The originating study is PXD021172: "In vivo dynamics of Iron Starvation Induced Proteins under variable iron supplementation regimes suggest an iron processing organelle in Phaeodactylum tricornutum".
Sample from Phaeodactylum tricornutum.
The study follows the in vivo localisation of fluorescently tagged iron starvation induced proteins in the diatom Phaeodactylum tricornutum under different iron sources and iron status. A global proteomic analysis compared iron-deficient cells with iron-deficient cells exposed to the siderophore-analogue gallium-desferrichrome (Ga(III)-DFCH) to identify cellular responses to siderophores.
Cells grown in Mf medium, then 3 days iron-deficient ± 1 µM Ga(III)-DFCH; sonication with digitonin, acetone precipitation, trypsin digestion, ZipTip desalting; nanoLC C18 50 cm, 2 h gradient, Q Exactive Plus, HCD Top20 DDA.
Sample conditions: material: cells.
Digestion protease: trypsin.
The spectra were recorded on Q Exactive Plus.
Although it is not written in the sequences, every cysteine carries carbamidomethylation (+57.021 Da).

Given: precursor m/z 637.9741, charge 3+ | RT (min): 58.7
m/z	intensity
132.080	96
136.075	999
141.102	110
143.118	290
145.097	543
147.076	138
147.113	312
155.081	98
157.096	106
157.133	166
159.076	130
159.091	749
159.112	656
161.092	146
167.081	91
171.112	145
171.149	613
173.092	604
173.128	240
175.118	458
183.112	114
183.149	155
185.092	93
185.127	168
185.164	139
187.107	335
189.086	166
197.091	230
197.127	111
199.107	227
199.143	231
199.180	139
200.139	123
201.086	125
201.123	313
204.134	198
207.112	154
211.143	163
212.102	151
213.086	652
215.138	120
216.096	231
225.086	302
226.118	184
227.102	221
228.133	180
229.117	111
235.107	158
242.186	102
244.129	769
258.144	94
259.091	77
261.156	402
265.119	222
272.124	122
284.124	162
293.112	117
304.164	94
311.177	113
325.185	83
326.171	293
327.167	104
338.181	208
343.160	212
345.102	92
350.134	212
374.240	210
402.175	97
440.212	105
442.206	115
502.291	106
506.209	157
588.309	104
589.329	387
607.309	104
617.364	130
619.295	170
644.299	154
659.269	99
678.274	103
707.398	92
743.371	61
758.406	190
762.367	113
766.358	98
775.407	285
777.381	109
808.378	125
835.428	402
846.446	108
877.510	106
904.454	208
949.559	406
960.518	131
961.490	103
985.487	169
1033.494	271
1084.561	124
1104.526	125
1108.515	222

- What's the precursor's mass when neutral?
  In daltons, 1910.900, from (m/z − 1.00728) × 3.

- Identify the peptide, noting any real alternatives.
    TSTAYGNLAEEWSQINK (0.99)

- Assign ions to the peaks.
  147.11: y1 +K
261.16: y2 +N
374.24: y3 +I
502.29: y4 +Q
589.33: y5 +S
775.41: y6 +W
904.45: y7 +E
1033.49: y8 +E
1104.53: y9 +A
189.09: b2 +TS
808.38: b8
244.13: y2-NH3
272.12: b3-H2O
343.16: b4-H2O
678.27: b7-NH3
161.09: a2
402.18: int WSQ
136.08: imm Y
159.09: imm W

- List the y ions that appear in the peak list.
  y1, y2, y3, y4, y5, y6, y7, y8 and y9.

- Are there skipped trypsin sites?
  None were missed.

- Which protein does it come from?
  Uncharacterized protein (PHATR_46710, B5Y3J4), residues 629 to 645.